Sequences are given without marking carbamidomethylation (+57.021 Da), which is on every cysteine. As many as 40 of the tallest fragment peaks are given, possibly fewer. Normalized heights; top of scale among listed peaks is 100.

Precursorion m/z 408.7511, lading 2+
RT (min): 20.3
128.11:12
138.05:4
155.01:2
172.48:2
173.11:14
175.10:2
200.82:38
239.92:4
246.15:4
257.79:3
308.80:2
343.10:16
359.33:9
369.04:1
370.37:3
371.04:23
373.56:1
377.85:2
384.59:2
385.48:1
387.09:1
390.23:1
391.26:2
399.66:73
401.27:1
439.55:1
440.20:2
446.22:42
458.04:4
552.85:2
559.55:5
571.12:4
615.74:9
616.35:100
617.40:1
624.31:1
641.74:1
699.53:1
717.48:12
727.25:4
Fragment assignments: {"246.15": "y2", "446.22": "y4", "559.55": "y5", "616.35": "y6", "308.80": "y6++", "717.48": "y7", "200.82": "b2", "371.04": "b4", "458.04": "b5", "571.12": "b6", "239.92": "b3-H2O", "173.11": "a2", "343.10": "a4", "359.33": "y3 or y7++", "399.66": "prec-H2O++", "617.40": "y6 isotope"}
Possible peptides:
#1 VTGISLAR, probability 0.99
Monoisotopic mass: 815.4865 Da
Mass error: +1.4 ppm
Bonds covered: 6 of 7
Precursor neutral mass: 815.488 Da

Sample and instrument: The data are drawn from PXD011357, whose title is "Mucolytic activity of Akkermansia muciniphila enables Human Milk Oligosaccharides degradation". organism=Akkermansia muciniphila ATCC BAA-835. Sample conditions: strain: Muc T (ATCC BAA-835); material: cells; genotype: wild type; medium: basal medium with 0.5% purified mucin; time: 15 h. Proteolysis: trypsin. Fragmentation was carried out by CID, with LTQ Orbitrap as the instrument. Fragment masses are of low resolution, good to about 0.5 m/z.